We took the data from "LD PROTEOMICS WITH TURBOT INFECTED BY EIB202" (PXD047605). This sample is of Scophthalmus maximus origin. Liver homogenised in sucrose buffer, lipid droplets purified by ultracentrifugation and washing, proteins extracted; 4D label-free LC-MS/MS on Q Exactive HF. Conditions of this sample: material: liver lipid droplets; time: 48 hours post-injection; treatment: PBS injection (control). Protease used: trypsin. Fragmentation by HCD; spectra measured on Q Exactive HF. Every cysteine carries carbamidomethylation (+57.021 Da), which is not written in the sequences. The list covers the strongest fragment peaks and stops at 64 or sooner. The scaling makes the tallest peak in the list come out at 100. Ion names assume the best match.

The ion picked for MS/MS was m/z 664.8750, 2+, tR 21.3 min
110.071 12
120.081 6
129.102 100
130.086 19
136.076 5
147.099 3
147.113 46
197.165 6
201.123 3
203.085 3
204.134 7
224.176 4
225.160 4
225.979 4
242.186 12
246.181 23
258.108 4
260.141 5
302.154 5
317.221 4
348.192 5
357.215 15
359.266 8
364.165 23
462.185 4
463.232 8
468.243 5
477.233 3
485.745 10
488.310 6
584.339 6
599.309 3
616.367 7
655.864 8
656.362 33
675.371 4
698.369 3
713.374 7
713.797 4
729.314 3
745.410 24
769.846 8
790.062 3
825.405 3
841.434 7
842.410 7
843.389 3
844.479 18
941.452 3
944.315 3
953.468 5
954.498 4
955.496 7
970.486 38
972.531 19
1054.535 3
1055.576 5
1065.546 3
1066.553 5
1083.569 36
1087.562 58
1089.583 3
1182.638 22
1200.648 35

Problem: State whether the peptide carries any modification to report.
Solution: The answer is no.

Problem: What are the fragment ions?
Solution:
mz,ion
147.113,y1
246.181,y2
359.266,y3
488.310,y4
616.367,y5
745.410,y6
844.479,y7
972.531,y8
1087.562,y9
1200.648,y10
242.186,b2
357.215,b3
584.339,b5
841.434,b7
970.486,b8
485.745,b8++
1083.569,b9
1182.638,b10
129.102,y1-H2O
130.086,y1-NH3
224.176,b2-H2O
225.160,b2-NH3
468.243,b4-NH3
348.192,b6-H2O++
953.468,b8-NH3
477.233,b8-NH3++
1065.546,b9-H2O
1066.553,b9-NH3
1055.576,a9
655.864,precursor-H2O++
656.362,precursor-NH3++
258.108,internal EQ

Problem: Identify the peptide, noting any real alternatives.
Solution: KLDQVEQELVK (prob. 0.99)